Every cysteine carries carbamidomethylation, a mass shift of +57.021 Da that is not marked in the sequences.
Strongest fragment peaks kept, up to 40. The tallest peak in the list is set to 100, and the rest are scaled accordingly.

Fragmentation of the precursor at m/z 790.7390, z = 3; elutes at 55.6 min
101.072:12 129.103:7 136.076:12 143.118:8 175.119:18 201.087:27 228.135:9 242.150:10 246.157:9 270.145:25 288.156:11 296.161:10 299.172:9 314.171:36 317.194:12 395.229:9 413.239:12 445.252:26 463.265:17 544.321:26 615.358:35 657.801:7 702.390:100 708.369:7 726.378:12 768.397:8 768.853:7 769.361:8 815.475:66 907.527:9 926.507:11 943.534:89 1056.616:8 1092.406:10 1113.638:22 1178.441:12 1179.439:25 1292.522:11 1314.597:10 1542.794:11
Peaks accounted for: 175.119 = y(1)+ +R, 246.157 = y(2)+ +A, 317.194 = y(3)+ +A, 445.252 = y(4)+ +Q, 544.321 = y(5)+ +V, 615.358 = y(6)+ +A, 702.390 = y(7)+ +S, 815.475 = y(8)+ +L, 943.534 = y(9)+ +Q, 1056.616 = y(10)+ +I, 1113.638 = y(11)+ +G, 201.087 = b(2)+ +EA, 314.171 = b(3)+ +I, 413.239 = b(4)+ +V, 726.378 = b(7)+ +QNA, 1314.597 = b(13)+, 926.507 = y(9)-NH3+, 463.265 = y(9)-H2O++, 296.161 = b(3)-H2O+, 395.229 = b(4)-H2O+, 708.369 = b(7)-H2O+, 228.135 = VQ internal, 242.150 = IQ internal, 299.172 = QGI internal, 101.072 = immonium Q
Candidate sequences:
- EAIVQNASSDNQGIQLSAVQAAR, firm
Calculated mass: 2369.1935 Da
Precursor error: +0.7 ppm
Intensity explained: 78%
Source protein: Importin subunit alpha-3 (KPNA4, O00629)
Residues: 74-96
Protein's organism: Homo sapiens
Order not shown by the fragments: E1-A2, Q5-A7, S8-Q12

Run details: The sample derives from Homo sapiens. Recorded for this sample: material: bladder tissue; method: LC-MS/MS, Q Exactive HF. The fragments were produced by HCD.